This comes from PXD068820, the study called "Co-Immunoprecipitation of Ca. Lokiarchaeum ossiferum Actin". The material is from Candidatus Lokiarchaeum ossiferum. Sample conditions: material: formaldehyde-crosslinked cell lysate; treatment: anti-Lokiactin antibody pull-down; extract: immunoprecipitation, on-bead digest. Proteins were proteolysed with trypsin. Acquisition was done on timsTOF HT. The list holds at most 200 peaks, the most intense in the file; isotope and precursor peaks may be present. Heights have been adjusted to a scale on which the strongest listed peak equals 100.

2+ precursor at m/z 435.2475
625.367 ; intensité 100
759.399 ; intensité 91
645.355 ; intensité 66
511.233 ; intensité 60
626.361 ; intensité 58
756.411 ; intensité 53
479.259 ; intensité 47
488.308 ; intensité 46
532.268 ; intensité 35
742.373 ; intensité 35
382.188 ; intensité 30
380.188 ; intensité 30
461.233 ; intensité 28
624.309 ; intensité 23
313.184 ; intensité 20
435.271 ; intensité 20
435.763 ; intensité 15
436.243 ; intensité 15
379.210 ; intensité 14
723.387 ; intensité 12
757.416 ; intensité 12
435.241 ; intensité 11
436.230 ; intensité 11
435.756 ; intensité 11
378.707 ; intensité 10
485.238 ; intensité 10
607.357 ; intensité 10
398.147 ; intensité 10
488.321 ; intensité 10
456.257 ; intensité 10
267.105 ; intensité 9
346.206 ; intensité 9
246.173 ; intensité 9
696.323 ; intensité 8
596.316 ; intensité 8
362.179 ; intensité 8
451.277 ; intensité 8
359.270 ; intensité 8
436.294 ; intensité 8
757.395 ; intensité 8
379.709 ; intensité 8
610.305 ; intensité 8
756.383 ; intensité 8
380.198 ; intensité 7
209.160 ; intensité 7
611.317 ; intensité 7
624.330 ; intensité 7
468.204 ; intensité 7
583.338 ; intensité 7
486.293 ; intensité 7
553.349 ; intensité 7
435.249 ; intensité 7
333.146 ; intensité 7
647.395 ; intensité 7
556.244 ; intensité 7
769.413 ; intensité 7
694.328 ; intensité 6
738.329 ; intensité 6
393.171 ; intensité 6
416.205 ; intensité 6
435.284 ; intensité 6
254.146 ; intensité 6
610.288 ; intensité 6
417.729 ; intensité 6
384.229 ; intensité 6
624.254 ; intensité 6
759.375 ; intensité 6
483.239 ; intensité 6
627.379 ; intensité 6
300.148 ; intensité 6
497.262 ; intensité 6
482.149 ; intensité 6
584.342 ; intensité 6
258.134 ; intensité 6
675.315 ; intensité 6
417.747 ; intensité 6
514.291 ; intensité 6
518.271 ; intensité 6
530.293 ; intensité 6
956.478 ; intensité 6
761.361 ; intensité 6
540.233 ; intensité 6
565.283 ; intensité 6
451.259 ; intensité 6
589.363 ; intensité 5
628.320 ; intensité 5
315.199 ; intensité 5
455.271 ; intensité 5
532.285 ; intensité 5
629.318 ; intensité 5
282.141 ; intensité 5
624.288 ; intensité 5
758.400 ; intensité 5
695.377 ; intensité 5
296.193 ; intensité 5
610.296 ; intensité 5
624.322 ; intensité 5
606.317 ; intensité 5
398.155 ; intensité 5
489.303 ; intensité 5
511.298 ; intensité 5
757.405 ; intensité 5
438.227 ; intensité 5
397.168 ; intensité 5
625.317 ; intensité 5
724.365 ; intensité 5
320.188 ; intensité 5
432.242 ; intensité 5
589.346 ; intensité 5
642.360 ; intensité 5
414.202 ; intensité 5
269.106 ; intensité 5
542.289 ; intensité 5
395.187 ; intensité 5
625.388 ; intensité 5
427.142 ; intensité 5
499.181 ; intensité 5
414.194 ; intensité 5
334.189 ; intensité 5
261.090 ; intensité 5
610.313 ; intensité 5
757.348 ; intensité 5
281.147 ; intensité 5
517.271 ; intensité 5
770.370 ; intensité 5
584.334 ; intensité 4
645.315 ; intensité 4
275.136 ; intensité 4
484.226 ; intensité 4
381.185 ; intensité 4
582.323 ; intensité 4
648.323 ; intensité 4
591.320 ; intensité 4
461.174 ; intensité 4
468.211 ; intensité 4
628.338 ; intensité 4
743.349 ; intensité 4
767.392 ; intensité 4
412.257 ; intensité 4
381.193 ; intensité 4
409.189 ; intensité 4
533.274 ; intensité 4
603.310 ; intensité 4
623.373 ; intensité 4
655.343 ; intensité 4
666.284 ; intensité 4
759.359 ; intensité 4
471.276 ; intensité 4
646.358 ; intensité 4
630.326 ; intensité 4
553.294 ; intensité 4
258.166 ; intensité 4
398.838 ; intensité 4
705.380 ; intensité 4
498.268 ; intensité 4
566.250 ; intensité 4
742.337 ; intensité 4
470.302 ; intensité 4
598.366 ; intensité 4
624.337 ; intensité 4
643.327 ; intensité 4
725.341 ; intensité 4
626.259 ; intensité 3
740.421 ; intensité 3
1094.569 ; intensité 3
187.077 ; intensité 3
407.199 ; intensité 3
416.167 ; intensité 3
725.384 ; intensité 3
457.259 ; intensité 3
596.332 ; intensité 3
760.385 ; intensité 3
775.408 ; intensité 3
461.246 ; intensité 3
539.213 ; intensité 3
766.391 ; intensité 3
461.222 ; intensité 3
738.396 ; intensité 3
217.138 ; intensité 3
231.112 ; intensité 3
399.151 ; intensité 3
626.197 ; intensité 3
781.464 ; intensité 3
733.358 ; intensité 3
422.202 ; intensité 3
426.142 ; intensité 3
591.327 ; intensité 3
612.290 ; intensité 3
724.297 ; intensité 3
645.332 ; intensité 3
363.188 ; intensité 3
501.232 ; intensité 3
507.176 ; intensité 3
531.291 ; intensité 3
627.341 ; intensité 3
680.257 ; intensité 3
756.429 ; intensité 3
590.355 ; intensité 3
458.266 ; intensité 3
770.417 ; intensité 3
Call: LMHELVK - 99%
Modifications: none
Calculated mass: 868.4841 Da
Precursor error: -4.1 ppm
Intensity explained: 26%
Backbone bonds with an ion: 6 of 6
Protein: L-lysine 2,3-aminomutase (NEF87_002590, A0ABY6HS13)
Residues: 276-282
Protein's organism: Candidatus Lokiarchaeum
Stretches of unproven order: none
Ion assignments: 217.138 (a2) | 313.184 (y5++) | 359.270 (y3) | 378.707 (y6++) | 382.188 (b3) | 398.147 (int(MHE)) | 399.151 (int(MHE) 13C) | 435.249 (precursor++) | 470.302 (y4-H2O) | 471.276 (y4-NH3) | 479.259 (int(HELV)) | 483.239 (a4) | 488.308 (y4) | 511.233 (b4) | 606.317 (b5-H2O) | 607.357 (y5-H2O) | 624.322 (b5) | 625.367 (y5) | 705.380 (b6-H2O) | 723.387 (b6) | 738.396 (y6-H2O) | 756.411 (y6)